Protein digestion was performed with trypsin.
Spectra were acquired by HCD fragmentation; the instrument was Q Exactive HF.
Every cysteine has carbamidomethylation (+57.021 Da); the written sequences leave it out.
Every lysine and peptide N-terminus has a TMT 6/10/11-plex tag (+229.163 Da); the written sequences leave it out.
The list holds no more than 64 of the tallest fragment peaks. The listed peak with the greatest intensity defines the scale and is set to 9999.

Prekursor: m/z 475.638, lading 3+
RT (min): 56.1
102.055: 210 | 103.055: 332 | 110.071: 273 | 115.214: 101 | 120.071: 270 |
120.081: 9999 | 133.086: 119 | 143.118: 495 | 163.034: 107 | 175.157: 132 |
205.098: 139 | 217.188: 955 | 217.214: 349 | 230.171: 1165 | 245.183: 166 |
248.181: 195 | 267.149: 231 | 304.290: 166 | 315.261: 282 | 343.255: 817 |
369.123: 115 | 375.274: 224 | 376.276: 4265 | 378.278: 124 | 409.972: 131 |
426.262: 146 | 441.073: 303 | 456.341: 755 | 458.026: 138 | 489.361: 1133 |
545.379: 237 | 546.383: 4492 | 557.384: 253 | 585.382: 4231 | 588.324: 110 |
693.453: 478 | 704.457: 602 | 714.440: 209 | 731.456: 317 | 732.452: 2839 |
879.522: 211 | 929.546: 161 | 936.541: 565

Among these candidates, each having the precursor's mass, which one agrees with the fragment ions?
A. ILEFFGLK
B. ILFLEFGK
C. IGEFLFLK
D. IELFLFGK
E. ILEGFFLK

A (ILEFFGLK). Matching b and y ions: 11 for A, 3 for B, 5 for C, 5 for D and 7 for E.

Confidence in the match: 0.99
What each peak is: 102.055 imm E, 120.081 imm F, 205.098 FG internal, 230.171 intact tag, 245.183 y2++, 315.261 a1+, 343.255 b1+, 376.276 y1+, 456.341 b2+, 489.361 y2+, 546.383 y3+, 557.384 a3+, 585.382 b3+, 693.453 y4+, 704.457 a4+, 714.440 b4-H2O+, 732.452 b4+, 879.522 b5+, 936.541 b6+